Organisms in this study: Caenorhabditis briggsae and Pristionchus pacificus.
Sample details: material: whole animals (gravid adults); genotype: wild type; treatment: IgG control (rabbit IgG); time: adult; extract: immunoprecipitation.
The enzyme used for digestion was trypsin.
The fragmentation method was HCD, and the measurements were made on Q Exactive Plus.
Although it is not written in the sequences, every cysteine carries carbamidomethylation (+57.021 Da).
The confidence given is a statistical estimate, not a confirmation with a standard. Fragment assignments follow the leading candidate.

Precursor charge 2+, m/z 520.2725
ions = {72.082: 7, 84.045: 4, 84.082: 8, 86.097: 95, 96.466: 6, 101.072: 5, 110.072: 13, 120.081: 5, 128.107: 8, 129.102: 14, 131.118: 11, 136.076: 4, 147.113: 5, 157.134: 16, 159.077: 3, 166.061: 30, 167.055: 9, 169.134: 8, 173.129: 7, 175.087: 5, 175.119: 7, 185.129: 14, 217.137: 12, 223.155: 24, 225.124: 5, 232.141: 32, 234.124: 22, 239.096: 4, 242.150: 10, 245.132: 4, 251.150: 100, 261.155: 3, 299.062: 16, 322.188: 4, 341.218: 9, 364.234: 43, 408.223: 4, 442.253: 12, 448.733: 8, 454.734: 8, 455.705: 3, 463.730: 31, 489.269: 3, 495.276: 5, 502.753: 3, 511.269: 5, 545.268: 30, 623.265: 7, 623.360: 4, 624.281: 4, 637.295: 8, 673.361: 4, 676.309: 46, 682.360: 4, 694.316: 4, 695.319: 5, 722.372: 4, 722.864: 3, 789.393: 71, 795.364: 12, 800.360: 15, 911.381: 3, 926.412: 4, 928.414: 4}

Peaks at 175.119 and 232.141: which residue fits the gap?
The spacing comes out at 57.022. That corresponds to glycine (G), residue mass 57.021.

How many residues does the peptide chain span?
Residues: 9.

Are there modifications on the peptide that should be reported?
Modifications to report: none.

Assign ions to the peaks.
{"175.119": "y_1", "232.141": "y_2", "545.268": "y_5", "676.309": "y_6", "789.393": "y_7", "463.730": "y_8++", "251.150": "b_2", "364.234": "b_3", "495.276": "b_4", "223.155": "a_2", "511.269": "p-H2O++", "217.137": "internal IM-CO", "245.132": "internal IM", "86.097": "imm L/I", "110.072": "imm H"}

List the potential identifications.
LHIMPTDGR
Probability: 99%
Runners-up: none close